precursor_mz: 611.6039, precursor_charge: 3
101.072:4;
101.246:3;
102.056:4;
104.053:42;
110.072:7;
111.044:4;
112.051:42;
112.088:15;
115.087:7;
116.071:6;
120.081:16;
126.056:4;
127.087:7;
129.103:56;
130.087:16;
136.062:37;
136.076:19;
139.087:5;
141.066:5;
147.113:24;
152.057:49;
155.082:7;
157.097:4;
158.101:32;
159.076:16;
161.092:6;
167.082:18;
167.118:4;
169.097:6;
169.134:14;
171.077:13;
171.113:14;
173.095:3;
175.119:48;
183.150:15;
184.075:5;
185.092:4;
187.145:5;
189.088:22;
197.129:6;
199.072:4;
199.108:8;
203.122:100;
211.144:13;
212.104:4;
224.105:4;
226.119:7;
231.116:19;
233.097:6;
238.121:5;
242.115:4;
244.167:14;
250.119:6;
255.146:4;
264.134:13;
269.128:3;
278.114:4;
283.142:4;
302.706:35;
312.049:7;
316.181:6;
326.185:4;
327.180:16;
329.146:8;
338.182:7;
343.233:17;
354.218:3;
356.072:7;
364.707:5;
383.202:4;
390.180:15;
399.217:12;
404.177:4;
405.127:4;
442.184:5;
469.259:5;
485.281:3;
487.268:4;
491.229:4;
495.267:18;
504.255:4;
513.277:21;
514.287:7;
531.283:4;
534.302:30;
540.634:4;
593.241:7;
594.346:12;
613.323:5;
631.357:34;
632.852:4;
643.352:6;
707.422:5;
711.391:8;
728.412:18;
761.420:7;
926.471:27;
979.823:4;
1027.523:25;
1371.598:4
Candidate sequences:
1) MVSTGTMTES(ph)PPPVYR (confidence 95%)
Modified residues: phosphorylation on S10; Mass error: +0.7 ppm; Intensity explained: 33%
Annotation: 102.056 immonium E, 104.053 immonium M, 112.088 immonium R-NH3, 136.076 immonium Y, 175.119 y1+, 203.122 a2+, 231.116 b2+, 316.181 y5++, 338.182 y2+, 364.707 y6++, 399.217 y7-H3PO4++, 534.302 y4+, 631.357 y5+, 711.391 y6-NH3+, 728.412 y6+, 926.471 y8-H3PO4+, 1027.523 y9-H3PO4+

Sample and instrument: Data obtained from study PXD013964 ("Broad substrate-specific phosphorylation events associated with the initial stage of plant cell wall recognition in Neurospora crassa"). The sample comes from Neurospora crassa. The spectra were recorded on Q Exactive.